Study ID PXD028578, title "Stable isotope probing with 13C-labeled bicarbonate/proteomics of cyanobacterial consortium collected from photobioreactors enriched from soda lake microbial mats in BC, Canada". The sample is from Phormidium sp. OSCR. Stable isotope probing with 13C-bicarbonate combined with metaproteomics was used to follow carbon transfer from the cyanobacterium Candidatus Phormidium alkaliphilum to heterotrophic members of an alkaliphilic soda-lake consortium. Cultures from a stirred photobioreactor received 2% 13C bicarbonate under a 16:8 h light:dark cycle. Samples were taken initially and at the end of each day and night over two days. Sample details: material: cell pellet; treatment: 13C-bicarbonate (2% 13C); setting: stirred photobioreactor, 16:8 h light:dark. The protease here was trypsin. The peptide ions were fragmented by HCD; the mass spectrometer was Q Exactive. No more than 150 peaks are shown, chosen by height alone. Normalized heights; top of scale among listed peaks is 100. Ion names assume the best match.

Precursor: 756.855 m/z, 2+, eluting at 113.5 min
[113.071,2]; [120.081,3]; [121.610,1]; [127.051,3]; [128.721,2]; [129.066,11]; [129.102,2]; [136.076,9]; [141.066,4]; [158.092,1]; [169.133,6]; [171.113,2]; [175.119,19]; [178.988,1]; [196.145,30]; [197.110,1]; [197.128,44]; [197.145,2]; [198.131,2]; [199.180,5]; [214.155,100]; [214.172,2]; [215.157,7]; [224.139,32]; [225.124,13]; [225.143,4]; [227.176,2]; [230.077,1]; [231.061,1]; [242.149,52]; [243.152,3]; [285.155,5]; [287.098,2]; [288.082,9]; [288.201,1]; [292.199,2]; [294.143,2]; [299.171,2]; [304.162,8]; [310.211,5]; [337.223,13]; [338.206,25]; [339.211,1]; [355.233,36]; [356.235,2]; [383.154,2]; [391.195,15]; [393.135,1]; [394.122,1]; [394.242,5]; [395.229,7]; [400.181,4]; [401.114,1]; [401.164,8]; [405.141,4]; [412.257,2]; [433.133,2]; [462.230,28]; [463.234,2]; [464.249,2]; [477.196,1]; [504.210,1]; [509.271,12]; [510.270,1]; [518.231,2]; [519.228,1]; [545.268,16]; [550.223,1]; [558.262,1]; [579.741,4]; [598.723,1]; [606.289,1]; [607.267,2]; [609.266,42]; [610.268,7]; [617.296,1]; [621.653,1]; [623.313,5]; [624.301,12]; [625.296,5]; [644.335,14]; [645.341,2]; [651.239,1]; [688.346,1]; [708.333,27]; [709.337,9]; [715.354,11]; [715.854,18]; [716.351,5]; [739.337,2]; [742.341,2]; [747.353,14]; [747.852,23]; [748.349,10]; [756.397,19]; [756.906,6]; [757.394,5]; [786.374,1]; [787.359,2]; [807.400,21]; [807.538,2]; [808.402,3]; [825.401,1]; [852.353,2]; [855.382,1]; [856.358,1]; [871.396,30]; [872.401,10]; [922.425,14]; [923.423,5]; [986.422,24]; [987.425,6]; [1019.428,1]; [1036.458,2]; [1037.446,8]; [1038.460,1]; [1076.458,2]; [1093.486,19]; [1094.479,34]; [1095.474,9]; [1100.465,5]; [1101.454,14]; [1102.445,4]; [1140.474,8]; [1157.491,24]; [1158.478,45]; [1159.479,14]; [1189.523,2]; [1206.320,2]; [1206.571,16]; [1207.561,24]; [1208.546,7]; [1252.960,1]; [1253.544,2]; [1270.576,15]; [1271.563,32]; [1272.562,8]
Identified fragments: 175.119 -> y1, 304.162 -> y2, 391.195 -> y3, 462.230 -> y4, 609.266 -> y5, 708.333 -> y6, 871.396 -> y7, 986.422 -> y8, 1101.454 -> y9, 1158.478 -> y10, 579.741 -> y10(2+), 1271.563 -> y11, 242.149 -> b2, 355.233 -> b3, 412.257 -> b4, 158.092 -> y1-17, 545.268 -> y5-64, 644.335 -> y6-64, 807.400 -> y7-64, 922.425 -> y8-64, 1037.446 -> y9-64, 1094.479 -> y10-64, 1140.474 -> y10-18, 1207.561 -> y11-64, 1253.544 -> y11-18, 224.139 -> b2-18, 225.124 -> b2-17, 337.223 -> b3-18, 338.206 -> b3-17, 394.242 -> b4-18, 395.229 -> b4-17, 509.271 -> b5-18, 624.301 -> b6-18, 787.359 -> b7-18, 214.155 -> a2, 747.852 -> precursor-18(2+), 171.113 -> internal LG, 199.180 -> internal LL-28, 227.176 -> internal LL, 231.061 -> internal N(deam)D, 288.082 -> internal GN(deam)D, 394.122 -> internal N(deam)DY, 401.164 -> internal LGN(deam)D, 136.076 -> Y immonium, 215.157 -> a2 13C, 225.143 -> b2-18 13C, 243.152 -> b2 13C, 339.211 -> b3-17 13C, 356.235 -> b3 13C, 463.234 -> y4 13C, 510.270 -> b5-18 13C, 610.268 -> y5 13C, 645.341 -> y6-64 13C, 709.337 -> y6 13C, 748.349 -> precursor-18(2+) 13C, 808.402 -> y7-64 13C, 872.401 -> y7 13C, 923.423 -> y8-64 13C, 987.425 -> y8 13C, 1095.474 -> y10-64 13C, 1159.479 -> y10 13C, 1272.562 -> y11 13C
Proposed sequence: QLLGN(deam)DYVM(ox)ASER, strong, 85% / QLLGNDYVM(ox)ASER with an M+1 precursor, very weak, 10%
Either deamidation, or the instrument picked a heavier isotope.
Modified residues: deamidation on N5 and oxidation on M9
Calculated monoisotopic mass: 1511.6926 Da
Share of listed intensity explained: 71%
Backbone bonds with an ion: 11 of 12
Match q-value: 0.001
Measured neutral mass: 1511.695 Da